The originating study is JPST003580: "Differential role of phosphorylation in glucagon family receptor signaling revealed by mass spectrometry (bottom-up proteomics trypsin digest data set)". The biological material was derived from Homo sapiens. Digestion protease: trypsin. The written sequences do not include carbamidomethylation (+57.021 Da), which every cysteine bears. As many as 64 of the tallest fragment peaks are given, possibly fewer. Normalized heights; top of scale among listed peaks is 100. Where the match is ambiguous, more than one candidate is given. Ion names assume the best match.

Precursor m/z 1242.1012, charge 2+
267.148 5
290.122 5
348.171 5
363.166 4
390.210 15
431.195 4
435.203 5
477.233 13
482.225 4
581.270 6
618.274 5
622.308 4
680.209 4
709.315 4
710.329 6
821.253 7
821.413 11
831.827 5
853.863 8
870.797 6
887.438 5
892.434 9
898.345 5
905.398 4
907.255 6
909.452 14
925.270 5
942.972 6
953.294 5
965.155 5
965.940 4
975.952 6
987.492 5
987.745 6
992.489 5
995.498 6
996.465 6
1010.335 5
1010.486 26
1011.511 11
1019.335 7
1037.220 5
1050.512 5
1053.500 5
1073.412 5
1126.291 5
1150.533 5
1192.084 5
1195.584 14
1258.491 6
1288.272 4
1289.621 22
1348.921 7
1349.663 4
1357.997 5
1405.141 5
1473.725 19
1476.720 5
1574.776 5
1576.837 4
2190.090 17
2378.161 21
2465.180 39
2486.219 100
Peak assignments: [(267.15, "a2"), (348.17, "b3-18"), (390.21, "y3"), (477.23, "y4"), (581.27, "b5"), (821.41, "y8"), (892.43, "b8-17"), (909.45, "b8"), (942.97, "y18-18^2+"), (992.49, "b9-18"), (995.50, "y19^2+"), (1010.49, "b9"), (1050.51, "y20-18^2+"), (1289.62, "y12"), (1473.73, "y14"), (1574.78, "y15")]
Peptide: FFAQSQSLTPSPGWQSLGSSQSR
ID confidence: highly likely, 90%
Elemental formula: C109H163N31O36 | Calculated mass: 2482.1877 Da | Precursor error: +0.1 ppm | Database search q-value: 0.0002 | From protein: Trinucleotide repeat-containing gene 6A protein (TNRC6A, Q8NDV7) | Residues whose order the peaks leave open: F1-Q4, Q6-L8, P10-S11, P12-Q15, S16-S19, Q21-R23